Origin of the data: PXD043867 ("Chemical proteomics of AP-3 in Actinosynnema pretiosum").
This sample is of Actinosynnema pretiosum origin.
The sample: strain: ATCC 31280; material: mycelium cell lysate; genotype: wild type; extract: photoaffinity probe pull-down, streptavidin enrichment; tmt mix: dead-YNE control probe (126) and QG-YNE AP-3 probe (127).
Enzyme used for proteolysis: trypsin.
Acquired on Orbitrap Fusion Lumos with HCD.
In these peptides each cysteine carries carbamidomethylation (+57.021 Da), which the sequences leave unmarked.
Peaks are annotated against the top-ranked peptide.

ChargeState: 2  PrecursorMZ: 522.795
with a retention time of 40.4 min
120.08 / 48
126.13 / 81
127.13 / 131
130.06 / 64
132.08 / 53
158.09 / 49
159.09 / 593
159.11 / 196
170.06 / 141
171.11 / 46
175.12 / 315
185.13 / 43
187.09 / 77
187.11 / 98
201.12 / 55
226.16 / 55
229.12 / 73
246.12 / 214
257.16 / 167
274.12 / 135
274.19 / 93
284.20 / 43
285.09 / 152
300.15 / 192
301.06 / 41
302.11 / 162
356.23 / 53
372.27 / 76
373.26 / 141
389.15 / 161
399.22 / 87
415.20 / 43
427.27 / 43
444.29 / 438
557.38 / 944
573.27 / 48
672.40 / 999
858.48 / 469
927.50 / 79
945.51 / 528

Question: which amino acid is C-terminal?
R, arginine.

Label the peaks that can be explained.
175.12 (y1 +R), 274.19 (y2 +V), 373.26 (y3 +V), 444.29 (y4 +A), 557.38 (y5 +L), 672.40 (y6 +D), 858.48 (y7 +W), 945.51 (y8 +S), 187.11 (b2 +VS), 158.09 (y1-NH3), 257.16 (y2-NH3), 356.23 (y3-NH3), 427.27 (y4-NH3), 927.50 (y8-H2O), 159.11 (a2), 171.11 (internal-AV), 185.13 (internal-LA), 201.12 (internal-DL-CO), 229.12 (internal-DL), 246.12 (internal-SW-CO), 274.12 (internal-SW), 284.20 (internal-LAV), 300.15 (internal-DLA), 302.11 (internal-WD), 389.15 (internal-SWD), 399.22 (internal-DLAV), 415.20 (internal-WDL), 159.09 (immonium W)

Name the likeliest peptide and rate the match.
1) VSWDLAVVR | 99%

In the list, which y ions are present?
y1, y2, y3, y4, y5, y6, y7 and y8.

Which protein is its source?
nitric oxide dioxygenase (KCV87_21255, A0AA45L245), residues 148 to 156.

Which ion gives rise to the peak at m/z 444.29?
The annotation at m/z 444.29 is y4, which stands for the last 4 residues (AVVR), charge 1+.